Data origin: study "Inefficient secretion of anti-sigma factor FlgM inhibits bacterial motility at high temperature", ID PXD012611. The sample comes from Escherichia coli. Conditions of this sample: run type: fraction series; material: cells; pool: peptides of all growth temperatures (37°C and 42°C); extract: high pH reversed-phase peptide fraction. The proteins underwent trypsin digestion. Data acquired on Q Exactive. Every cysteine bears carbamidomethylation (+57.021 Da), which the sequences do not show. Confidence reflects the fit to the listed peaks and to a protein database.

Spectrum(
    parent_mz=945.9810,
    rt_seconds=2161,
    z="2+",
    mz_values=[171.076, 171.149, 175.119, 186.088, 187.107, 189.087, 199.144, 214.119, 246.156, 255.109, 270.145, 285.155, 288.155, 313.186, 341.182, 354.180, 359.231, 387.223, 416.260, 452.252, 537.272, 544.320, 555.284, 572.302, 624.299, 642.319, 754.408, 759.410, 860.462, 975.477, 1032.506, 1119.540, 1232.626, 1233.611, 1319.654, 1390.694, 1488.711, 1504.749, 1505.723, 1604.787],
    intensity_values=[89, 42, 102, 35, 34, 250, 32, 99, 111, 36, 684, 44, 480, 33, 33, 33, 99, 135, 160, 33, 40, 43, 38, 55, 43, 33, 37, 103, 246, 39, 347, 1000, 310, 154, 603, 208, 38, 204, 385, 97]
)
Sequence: TSVVNASISGDTSQQGLAR
Chance of being right: 99%
Molecular formula: C76H131N25O31; Theoretical neutral mass: 1889.9443 Da; Cleavages seen: 15 of 18; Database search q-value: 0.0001; Protein's organism: Escherichia coli; Neutral mass: 1889.947 Da; Stretches of unproven order: T1-S2, S13-Q14, G16-L17
Matched peaks:
ion	m/z
b2-H2O	171.08
int. VV-CO	171.15
y1	175.12
int. NA	186.09
int. SV	187.11
b2	189.09
int. VV	199.14
int. VN	214.12
y2	246.16
b3-H2O	270.15
int. VNA	285.16
b3	288.16
int. VVN	313.19
a4	359.23
b4	387.22
y4	416.26
y5	544.32
b6-NH3	555.28
b6	572.30
b8-H2O	754.41
y7	759.41
y8	860.46
y9	975.48
y10	1032.51
y11	1119.54
y12	1232.63
y13	1319.65
y14	1390.69
y15	1504.75